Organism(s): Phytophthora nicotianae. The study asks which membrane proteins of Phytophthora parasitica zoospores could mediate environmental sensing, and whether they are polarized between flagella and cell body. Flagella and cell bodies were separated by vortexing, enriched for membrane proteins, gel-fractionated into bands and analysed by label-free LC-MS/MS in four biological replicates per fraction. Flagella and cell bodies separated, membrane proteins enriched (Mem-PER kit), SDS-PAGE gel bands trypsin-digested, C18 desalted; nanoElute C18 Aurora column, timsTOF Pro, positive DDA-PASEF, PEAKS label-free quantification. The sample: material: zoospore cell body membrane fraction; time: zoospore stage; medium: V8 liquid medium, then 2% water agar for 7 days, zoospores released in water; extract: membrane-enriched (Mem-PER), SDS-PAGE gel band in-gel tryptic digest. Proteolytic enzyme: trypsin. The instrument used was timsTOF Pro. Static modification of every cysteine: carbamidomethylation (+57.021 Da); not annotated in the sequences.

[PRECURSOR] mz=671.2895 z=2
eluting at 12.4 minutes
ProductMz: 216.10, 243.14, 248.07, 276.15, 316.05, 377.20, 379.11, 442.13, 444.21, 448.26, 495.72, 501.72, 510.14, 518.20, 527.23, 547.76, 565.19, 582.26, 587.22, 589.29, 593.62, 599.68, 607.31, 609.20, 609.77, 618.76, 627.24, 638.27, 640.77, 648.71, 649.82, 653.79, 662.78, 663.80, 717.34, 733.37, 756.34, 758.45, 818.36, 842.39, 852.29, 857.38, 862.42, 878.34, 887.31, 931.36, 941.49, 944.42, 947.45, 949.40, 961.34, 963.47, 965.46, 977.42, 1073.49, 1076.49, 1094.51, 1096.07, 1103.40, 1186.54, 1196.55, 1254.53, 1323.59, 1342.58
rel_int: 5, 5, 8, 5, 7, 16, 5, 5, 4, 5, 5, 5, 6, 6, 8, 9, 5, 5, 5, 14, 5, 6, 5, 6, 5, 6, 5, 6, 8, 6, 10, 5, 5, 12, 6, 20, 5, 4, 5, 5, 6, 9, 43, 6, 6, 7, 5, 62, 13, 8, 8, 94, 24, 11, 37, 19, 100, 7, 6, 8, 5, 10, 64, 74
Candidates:
1) SCMTEQDLTEK (secure)
Modifications: only the fixed ones; Calculated monoisotopic mass: 1340.5588 Da; Explained intensity: 39%; Bonds covered: 8 of 10; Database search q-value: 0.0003; Taxon: Phytophthora nicotianae; Measured neutral mass: 1340.564 Da; Residues whose order the peaks leave open: Q6-D7, E10-K11
Explained peaks: 248.07 is b2; 276.15 is y2; 377.20 is y3; 379.11 is b3; 547.76 is y9^2; 609.20 is b5; 618.76 is y10-H2O^2; 662.78 is precursor-NH3^2; 733.37 is y6; 852.29 is b7; 862.42 is y7; 963.47 is y8; 1076.49 is y9-H2O; 1094.51 is y9; 1254.53 is y10